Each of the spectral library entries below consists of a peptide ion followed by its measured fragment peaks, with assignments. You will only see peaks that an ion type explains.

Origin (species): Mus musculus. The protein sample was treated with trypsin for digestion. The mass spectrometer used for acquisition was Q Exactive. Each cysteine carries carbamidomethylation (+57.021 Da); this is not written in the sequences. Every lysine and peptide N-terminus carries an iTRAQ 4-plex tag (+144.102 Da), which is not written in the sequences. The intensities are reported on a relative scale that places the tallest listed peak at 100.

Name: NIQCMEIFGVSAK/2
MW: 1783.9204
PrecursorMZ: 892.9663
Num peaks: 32
101.071 5 imm. Q
120.081 13 imm. F
133.043 4 imm. C(cam)
145.108 100 tag ion
231.157 14 a1
259.152 91 b1
291.215 91 y1
344.241 16 a2
362.252 38 y2
372.236 37 b2
403.111 8 internal CME-18
421.120 20 internal CME
431.273 5 y3-18
449.284 72 y3
472.300 11 a3
500.295 40 b3
534.205 5 internal CMEI
548.353 15 y4
549.178 6 internal QCME
605.374 41 y5
632.332 10 a4
660.326 21 b4
752.443 43 y6
763.376 4 a5
791.366 13 b5
865.527 14 y7
903.382 4 b6-17
920.409 39 b6
994.572 9 y8
1033.494 9 b7
1125.613 6 y9
1285.640 5 y10
Posterior probability: 0.99